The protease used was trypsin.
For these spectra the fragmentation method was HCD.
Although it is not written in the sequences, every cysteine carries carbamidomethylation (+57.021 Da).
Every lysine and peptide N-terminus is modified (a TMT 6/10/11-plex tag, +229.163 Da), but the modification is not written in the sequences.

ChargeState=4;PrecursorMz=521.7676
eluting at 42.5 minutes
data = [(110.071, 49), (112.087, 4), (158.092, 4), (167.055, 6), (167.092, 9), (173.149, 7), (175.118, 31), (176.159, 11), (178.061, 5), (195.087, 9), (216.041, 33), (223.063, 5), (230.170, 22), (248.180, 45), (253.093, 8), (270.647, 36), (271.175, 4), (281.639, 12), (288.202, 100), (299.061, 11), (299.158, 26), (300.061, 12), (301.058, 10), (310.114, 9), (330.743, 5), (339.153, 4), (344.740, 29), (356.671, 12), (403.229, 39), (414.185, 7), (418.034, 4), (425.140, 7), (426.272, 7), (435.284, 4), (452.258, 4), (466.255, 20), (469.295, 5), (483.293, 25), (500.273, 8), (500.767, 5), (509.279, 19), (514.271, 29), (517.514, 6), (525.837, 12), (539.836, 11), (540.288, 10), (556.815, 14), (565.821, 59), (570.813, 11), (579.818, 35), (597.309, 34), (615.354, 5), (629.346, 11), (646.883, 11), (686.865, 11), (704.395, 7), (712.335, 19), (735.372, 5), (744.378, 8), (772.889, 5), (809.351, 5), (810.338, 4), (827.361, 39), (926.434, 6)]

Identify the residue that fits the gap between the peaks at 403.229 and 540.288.
Observed difference: 137.059. Matching residue: histidine (H). Residue mass: 137.059.

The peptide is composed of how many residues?
It has 13 residues.

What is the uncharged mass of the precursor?
Applying (m/z − 1.00728) × 4 yields 2083.041 Da.

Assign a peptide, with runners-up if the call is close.
TKY[Phospho]NLVDDGHDLR 99%

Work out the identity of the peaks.
y1 175.12, y2 288.20, y3 403.23, y4 540.29, y4++ 270.65, y5 597.31, y5++ 299.16, y6 712.34, y6++ 356.67, y7 827.36, y7++ 414.19, y8 926.43, b2++ 344.74, b3++ 466.26, b5++ 579.82, b6++ 629.35, b7++ 686.87, b8++ 744.38, b9++ 772.89, y1-NH3 158.09, y2-NH3 271.18, y7-H2O 809.35, y7-NH3 810.34, b4-H2O++ 514.27, b5-H2O++ 570.81, b8-H2O++ 735.37, precursor-NH3++++ 517.51, int GH-CO 167.09, int GH 195.09, int HD 253.09, int DGH 310.11, int DDGH 425.14, imm. H 110.07, imm. R-NH3 112.09, imm. Y(ph) 216.04, tag ion 230.17

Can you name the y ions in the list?
y1, y2, y3, y4, y5, y6, y7 and y8.